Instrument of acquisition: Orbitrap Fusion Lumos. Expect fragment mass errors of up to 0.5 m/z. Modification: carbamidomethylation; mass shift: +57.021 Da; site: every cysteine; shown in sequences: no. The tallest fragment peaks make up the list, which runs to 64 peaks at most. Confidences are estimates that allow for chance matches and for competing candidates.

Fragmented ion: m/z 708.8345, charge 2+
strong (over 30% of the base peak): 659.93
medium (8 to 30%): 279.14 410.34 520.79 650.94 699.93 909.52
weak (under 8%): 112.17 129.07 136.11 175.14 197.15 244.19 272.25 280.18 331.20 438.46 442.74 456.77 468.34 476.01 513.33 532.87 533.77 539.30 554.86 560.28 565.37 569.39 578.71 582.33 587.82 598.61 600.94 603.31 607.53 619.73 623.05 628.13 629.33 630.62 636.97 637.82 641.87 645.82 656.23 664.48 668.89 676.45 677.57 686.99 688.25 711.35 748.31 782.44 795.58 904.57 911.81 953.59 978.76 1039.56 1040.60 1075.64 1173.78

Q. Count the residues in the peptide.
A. The peptide has 13 residues.

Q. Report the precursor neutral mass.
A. 1415.654 Da [(m/z − 1.00728) × 2].

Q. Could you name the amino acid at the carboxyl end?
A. Residue: arginine (R).

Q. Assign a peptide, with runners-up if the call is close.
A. RSPS(+79.97)PTPTPGPSR
Estimated confidence: very likely
Lower-ranked matches: none close

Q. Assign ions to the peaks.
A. 129.07 (a1) | 175.14 (y1) | 410.34 (b4-H3PO4) | 513.33 (y5) | 520.79 (b10-H2O++) | 659.93 (parent-H3PO4++) | 688.25 (b6-H2O) | 699.93 (parent-H2O++) | 711.35 (y7) | 909.52 (y9) | 1040.60 (b10-H2O) | 1075.64 (y11-H3PO4)

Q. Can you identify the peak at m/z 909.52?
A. The ion y9 accounts for m/z 909.52: the last 9 residues (PTPTPGPSR), charge 1+.

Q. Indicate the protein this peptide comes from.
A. Histone H3-like centromeric protein A (CENPA, P49450), residues 16 to 28.